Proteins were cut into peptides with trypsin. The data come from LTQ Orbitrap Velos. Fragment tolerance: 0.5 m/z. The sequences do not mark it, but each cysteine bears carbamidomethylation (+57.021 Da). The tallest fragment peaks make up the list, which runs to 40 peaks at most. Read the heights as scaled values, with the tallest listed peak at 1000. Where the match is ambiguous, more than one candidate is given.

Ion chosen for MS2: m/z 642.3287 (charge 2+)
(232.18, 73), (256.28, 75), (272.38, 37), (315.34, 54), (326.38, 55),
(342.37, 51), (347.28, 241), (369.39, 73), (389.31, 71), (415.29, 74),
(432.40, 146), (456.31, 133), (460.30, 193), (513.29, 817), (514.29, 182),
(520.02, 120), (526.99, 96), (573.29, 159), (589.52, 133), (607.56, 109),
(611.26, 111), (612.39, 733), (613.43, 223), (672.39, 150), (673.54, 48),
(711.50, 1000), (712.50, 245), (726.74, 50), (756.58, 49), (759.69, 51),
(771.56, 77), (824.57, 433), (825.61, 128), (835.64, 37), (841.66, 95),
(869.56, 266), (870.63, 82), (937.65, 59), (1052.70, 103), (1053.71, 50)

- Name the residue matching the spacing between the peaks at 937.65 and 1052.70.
  The residue matching the gap of 115.05 is aspartate (D), residue mass 115.03.

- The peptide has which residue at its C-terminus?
  R (arginine).

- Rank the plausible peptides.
  ACDLIVVGSHGR
P(correct): 99%

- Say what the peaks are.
  347.28 [b3+], 369.39 [y3+], 432.40 [a4+], 456.31 [y4+], 460.30 [b4+], 513.29 [y5+], 514.29 [y5+ iso1], 526.99 [y10++ or b10++], 573.29 [b5+], 612.39 [y6+], 613.43 [y6+ iso1], 672.39 [b6+], 673.54 [b6+ iso1], 711.50 [y7+], 712.50 [y7+ iso1], 771.56 [b7+], 824.57 [y8+], 825.61 [y8+ iso1], 937.65 [y9+], 1052.70 [y10+], 1053.71 [y10+ iso1]

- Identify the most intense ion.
  For m/z 711.50, the assignment is y7+: the last 7 residues (VVGSHGR), charge 1+.